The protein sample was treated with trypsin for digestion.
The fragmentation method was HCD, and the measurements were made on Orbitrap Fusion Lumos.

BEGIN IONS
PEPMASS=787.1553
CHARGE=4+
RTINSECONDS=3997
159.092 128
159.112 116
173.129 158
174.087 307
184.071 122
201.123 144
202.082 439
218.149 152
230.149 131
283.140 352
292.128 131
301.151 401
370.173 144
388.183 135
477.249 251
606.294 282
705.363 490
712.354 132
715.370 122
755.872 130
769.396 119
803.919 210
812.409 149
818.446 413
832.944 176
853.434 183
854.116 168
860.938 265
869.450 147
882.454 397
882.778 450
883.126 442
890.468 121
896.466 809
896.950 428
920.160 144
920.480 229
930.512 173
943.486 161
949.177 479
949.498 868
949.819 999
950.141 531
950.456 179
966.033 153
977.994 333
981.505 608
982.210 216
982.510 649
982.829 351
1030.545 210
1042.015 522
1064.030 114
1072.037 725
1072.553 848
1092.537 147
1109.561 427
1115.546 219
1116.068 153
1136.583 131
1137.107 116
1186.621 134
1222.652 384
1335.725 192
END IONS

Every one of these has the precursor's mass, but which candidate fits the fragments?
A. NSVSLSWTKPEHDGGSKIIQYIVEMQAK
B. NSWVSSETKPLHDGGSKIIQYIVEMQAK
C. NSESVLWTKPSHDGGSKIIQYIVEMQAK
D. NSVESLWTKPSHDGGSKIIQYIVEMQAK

Option A, NSVSLSWTKPEHDGGSKIIQYIVEMQAK. Per candidate, the matched b and y ions number 19 for A, 13 for B, 12 for C and 13 for D.

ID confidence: high, 99%
What each peak is:
mz,ion
159.092,imm. W
174.087,a2
184.071,b2-H2O
201.123,y2-NH3
202.082,b2
218.149,y2
230.149,internal-TK
283.140,b3-H2O
292.128,internal-QY
301.151,b3
370.173,b4-H2O
388.183,b4
477.249,y4
606.294,y5
705.363,y6
818.446,y7
832.944,y15++
853.434,y22+++
882.454,y23+++
890.468,y16++
896.950,b17-H2O++
920.160,y24+++
981.505,y8
982.510,y8 13C
1072.037,y19++
1092.537,y9-NH3
1109.561,y9
1186.621,y21++
1222.652,y10
1335.725,y11